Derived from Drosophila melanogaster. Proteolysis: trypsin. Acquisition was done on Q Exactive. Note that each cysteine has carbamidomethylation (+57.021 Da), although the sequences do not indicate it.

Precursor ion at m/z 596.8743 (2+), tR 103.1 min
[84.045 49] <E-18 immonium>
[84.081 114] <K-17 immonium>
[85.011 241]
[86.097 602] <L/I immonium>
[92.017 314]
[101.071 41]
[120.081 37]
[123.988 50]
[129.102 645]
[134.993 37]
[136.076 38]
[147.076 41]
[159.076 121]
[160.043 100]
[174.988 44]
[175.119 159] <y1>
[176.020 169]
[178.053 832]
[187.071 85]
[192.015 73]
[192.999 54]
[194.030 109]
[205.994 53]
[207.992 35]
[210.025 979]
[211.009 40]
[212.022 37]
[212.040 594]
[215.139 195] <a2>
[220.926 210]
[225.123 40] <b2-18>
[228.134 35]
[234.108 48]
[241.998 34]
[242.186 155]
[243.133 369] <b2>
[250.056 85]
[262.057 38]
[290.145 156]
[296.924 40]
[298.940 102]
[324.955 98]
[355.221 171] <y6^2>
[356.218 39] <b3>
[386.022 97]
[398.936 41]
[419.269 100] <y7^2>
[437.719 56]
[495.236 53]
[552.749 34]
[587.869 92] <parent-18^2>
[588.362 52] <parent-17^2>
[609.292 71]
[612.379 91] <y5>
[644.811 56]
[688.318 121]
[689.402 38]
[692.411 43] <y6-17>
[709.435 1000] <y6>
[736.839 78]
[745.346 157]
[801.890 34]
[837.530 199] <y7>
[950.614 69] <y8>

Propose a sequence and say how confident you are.
ELIKPPNILR (99%)

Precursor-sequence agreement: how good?
The calculated m/z equals 596.8742; accordingly, the error equals +0.1 ppm.

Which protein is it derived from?
Carmine, isoform A (cm, O76928), residues 130 to 139.